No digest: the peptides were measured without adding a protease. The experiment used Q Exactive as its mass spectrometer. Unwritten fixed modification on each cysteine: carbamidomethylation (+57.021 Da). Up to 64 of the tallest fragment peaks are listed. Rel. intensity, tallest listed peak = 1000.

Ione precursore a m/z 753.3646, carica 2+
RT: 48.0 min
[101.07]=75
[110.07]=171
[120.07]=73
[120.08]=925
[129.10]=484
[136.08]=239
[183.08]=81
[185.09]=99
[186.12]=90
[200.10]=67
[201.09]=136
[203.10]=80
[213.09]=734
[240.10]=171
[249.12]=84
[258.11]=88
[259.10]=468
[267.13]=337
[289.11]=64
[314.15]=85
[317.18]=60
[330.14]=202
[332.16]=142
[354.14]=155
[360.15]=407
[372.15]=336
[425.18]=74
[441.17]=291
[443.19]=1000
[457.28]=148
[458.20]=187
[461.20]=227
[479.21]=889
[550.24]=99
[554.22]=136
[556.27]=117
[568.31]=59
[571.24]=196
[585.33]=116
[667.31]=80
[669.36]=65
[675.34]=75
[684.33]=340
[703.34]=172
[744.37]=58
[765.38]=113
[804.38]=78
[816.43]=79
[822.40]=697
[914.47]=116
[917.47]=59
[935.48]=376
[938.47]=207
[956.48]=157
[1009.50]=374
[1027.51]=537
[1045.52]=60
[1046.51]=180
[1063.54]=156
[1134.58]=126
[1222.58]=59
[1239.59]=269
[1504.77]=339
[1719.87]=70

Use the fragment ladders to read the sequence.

A precursor at m/z 753.3646 with charge 2+ means a neutral mass of 1504.715 Da.

y series, C-terminal residue first, counted from water plus a proton (19.018):
y1 120.07: +101.05 = T
y2 267.13: +147.06 = F
y4 479.21: +212.08 = a gap that may be D + P (this step gives no order)
y5 550.24: +71.03 = A
y7 765.38: +215.14 = a gap that may be K + S (this step gives no order)
y8 822.40: +57.02 = G
y9 935.48: +113.08 = L/I
y10 1063.54: +128.06 = Q
y11 1134.58: +71.04 = A
Last y ion to whole peptide (MH+): 371.14 = a gap (residues unknown)

Series: b; read from: N-terminus; start: a proton (1.007):
b2 201.09: +200.08 = a gap that may be A + E (this step gives no order)
b3 258.11: +57.02 = G
b4 372.15: +114.04 = N
b5 443.19: +71.04 = A
b6 571.24: +128.05 = Q
b7 684.33: +113.09 = L/I
b(n) 956.48: +272.15 = a gap (residues unknown)
b(n) 1027.51: +71.03 = A
b(n) 1239.59: +212.08 = a gap that may be D + P (this step gives no order)
Last b ion to whole peptide (MH+, less water): 248.12 = a gap that may be F + T (this step gives no order)

Reading, N- to C-terminus: <200.08>GNAQLG<215.14>A<212.08>FT (unresolved stretches are given as masses). Read L as L or I.

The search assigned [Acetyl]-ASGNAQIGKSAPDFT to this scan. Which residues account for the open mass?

Gap 200.08 -> [Acetyl]-AS (200.080)
Gap 215.14 -> KS (215.127)
Gap 212.08 -> PD (212.080)
Whole peptide: calculated 1504.716 Da, measured 1504.715.

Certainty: 99%
Marked peaks:
| m/z | ion |
|---|---|
| 101.07 | Imm-Q |
| 120.07 | y1+ |
| 120.08 | Imm-F |
| 183.08 | b2-H2O+ |
| 185.09 | internal-PD-CO |
| 186.12 | internal-GK |
| 200.10 | internal-AQ |
| 201.09 | b2+ |
| 213.09 | internal-PD |
| 240.10 | b3-H2O+ |
| 249.12 | y2-H2O+ |
| 258.11 | b3+ |
| 259.10 | internal-SGN |
| 267.13 | y2+ |
| 314.15 | internal-NAQ |
| 330.14 | internal-SGNA |
| 354.14 | b4-H2O+ |
| 360.15 | internal-PDF |
| 372.15 | b4+ |
| 425.18 | b5-H2O+ |
| 443.19 | b5+ |
| 461.20 | y4-H2O+ |
| 479.21 | y4+ |
| 550.24 | y5+ |
| 554.22 | b6-NH3+ |
| 571.24 | b6+ |
| 667.31 | b7-NH3+ |
| 684.33 | b7+ |
| 765.38 | y7+ |
| 804.38 | y8-H2O+ |
| 822.40 | y8+ |
| 917.47 | y9-H2O+ |
| 935.48 | y9+ |
| 938.47 | b10-H2O+ |
| 956.48 | b10+ |
| 1009.50 | b11-H2O+ |
| 1027.51 | b11+ |
| 1045.52 | y10-H2O+ |
| 1046.51 | y10-NH3+ |
| 1063.54 | y10+ |
| 1134.58 | y11+ |
| 1239.59 | b13+ |